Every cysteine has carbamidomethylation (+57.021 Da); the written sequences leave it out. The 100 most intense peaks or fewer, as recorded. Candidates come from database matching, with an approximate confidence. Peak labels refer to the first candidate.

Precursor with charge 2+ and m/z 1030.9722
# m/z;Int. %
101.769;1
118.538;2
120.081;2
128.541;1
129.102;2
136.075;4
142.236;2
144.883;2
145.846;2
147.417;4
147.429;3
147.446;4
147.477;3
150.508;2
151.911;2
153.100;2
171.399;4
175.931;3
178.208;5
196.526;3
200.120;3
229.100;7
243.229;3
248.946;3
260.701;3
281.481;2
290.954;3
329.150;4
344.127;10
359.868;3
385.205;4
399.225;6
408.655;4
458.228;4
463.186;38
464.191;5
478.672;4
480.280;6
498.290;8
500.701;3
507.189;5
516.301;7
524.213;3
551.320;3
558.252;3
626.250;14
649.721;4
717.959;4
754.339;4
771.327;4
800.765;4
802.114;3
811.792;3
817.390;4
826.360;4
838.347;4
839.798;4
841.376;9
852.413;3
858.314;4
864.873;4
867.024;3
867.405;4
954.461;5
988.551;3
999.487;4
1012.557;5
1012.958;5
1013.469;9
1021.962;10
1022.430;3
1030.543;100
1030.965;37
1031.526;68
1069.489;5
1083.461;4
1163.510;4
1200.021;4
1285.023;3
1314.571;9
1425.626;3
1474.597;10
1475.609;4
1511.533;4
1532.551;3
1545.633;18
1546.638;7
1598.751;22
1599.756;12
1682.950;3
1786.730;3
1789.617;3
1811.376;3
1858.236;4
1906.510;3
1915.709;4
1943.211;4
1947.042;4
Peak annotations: 463.186 y4, 1030.965 precursor^2, 1598.751 b14, 1545.633 y13, 626.250 y5, 1599.756 b14 isotope, 1474.597 y12, 1021.962 precursor-18^2, 344.127 int. PMD, 841.376 y7, 1314.571 y11, 498.290 b5-18, 1546.638 y13 isotope, 516.301 b5, 399.225 b4-18, 507.189 int. YPMD, 954.461 y8, 464.191 y4 isotope, 1069.489 y9, 864.873 y15-17^2, 754.339 y6, 136.075 immonium Y, 1475.609 y12 isotope
Putative peptide: ITTTVACNMDLSKYPMDT (99%)
Formula: C86H141N21O31S3
Mass error: +1.6 ppm
Share of listed intensity explained: 38%
Cleavages seen: 9 of 17
Precursor neutral mass: 2059.930 Da
Order not shown by the fragments: I1-V5, N8-M9, P15-T18

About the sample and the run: Sample conditions: run type: standard. MS2 fragmentation method: HCD. The peptides are synthetic standards.